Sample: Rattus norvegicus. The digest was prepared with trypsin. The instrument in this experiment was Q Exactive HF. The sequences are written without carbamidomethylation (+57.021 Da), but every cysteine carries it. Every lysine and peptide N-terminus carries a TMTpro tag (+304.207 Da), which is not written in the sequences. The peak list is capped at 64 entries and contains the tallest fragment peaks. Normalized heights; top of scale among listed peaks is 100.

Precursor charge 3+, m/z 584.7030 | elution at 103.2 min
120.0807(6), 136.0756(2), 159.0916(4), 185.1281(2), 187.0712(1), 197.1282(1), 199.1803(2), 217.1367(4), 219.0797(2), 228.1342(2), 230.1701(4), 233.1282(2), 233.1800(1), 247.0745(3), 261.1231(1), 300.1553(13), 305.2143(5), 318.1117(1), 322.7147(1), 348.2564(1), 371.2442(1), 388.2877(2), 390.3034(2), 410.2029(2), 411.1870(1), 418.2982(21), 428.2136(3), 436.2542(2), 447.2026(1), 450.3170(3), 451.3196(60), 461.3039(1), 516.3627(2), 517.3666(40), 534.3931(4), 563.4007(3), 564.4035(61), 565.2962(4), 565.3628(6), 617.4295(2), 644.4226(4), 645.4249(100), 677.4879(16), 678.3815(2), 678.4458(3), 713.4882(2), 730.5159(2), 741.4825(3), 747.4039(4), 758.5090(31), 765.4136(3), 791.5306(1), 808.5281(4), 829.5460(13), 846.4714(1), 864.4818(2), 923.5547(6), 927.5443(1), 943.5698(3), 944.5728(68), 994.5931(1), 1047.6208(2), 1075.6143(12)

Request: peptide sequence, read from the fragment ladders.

Precursor at m/z 584.7030 and 3+, hence neutral mass 1751.087 Da.

The y series is read from the C-terminus and starts from water plus a proton (19.018):
y1 451.3196: +432.3018 = K(+304.21)
y2 564.4035: +113.0839 = L/I
y3 677.4879: +113.0844 = L/I
y4 808.5281: +131.0402 = M
y5 923.5547: +115.0266 = D
y6 994.5931: +71.0384 = A
What remains between the final y ion and the whole peptide (MH+)? 757.50 = an unassigned stretch

Reading from the N-terminal end, the b series starts at a proton (1.007):
b1 418.2982: +417.2909 = L/I with the terminal +304.21
b2 517.3666: +99.0684 = V
b3 645.4249: +128.0583 = Q
b4 758.5090: +113.0841 = L/I
b5 829.5460: +71.0370 = A
b6 944.5728: +115.0268 = D
b7 1075.6143: +131.0415 = M
What remains between the final b ion and the whole peptide (MH+, less water)? 658.47 = an unassigned stretch

Answer: the peptide is LVQLADMLLK, with calculated mass 1751.088 Da. Note that the steps do not separate L from I.

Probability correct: 99%
Interpreted peaks:
- b3, 645.42
- b6, 944.57
- y2, 564.40
- y1, 451.32
- b2, 517.37
- b4, 758.51
- b1, 418.30
- y3, 677.49
- b5, 829.55
- int LAD, 300.16
- b7, 1075.61
- y5, 923.55
- whole tag, 305.21
- y4, 808.53
- int QLAD, 428.21
- b4-NH3, 741.48
- int DM, 247.07
- int DM-CO, 219.08
- a1, 390.30
- a4, 730.52
- a3, 617.43
- int LA, 185.13
- int VQ, 228.13
- a7, 1047.62
- int AD, 187.07
- y6, 994.59
- b6-NH3, 927.54
- int ADM, 318.11